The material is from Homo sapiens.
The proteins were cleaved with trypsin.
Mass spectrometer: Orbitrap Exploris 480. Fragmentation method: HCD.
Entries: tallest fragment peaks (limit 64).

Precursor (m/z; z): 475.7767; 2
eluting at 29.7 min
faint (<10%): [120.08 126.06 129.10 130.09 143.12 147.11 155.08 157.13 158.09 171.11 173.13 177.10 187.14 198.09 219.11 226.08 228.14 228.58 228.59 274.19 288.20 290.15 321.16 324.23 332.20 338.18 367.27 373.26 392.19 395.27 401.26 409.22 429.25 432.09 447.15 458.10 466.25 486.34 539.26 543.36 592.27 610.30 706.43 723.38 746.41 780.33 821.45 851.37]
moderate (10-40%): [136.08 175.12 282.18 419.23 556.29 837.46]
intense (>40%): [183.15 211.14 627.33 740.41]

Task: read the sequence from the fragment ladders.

The precursor m/z of 475.7767 at charge 2+ translates to a neutral mass of 949.539 Da.

Starting from water plus a proton (19.018), the y series reads from the C-terminus:
y1 175.12: +156.10 = R
y2 338.18: +163.06 = Y
y3 409.22: +71.04 = A
y4 556.29: +147.07 = F
y5 627.33: +71.04 = A
y6 740.41: +113.08 = L/I
y7 837.46: +97.05 = P
Step from the final y ion to the whole peptide (MH+): 113.09 = L/I

b ladder as read from the N-terminus, with a proton (1.007) as the base:
b2 211.14: +210.13 = tentatively L/I + P, order unknown
b3 324.23: +113.09 = L/I
b4 395.27: +71.04 = A

For the matched peptide, LPLAFAYR, the calculated mass is 949.539 Da. Caveat: nothing in these steps tells L from I.

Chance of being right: 0.99
Labelled peaks: 627.33: y_5, 740.41: y_6, 183.15: a_2, 211.14: b_2, 419.23: y_7²⁺, 837.46: y_7, 556.29: y_4, 175.12: y_1, 136.08: imm(Y), 282.18: PLA internal, 409.22: y_3, 120.08: imm(F), 321.16: y_2-NH3, 158.09: y_1-NH3, 324.23: b_3, 338.18: y_2, 392.19: y_3-NH3, 395.27: b_4, 219.11: AF internal, 539.26: y_4-NH3, 290.15: AFA internal, 610.30: y_5-NH3, 429.25: PLAF internal, 723.38: y_6-NH3, 332.20: LAF internal, 367.27: a_4